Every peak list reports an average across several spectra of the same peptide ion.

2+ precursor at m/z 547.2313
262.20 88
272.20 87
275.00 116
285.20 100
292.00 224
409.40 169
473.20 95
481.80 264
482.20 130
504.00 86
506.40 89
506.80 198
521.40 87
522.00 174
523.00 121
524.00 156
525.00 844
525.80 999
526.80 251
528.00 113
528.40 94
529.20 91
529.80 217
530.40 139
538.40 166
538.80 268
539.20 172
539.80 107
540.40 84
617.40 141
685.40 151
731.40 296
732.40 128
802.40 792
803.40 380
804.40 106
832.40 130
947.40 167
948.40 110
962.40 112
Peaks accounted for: y2 = 262.20, y3 = 409.40, y5 = 617.40, y6 = 731.40, y7 = 802.40, y8 = 962.40, y8 2+ = 481.80, b2 = 292.00, b6 = 685.40, b7 = 832.40, b8 = 947.40, prec-H2O 2+ = 538.40, y6 iso1 = 732.40, y7 iso1 = 803.40, b8 iso1 = 948.40
Top hit: MC[Carbamidomethyl]ANAHFDK (very strong, 99%)
Mods: carbamidomethylation on C2 | Elemental formula: C45H68N14O14S2 | Intensity explained: 40%

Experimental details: Source organism: Danio rerio. The technique used to fragment the peptides was CID. Fragment masses are of low resolution, good to about 0.5 m/z.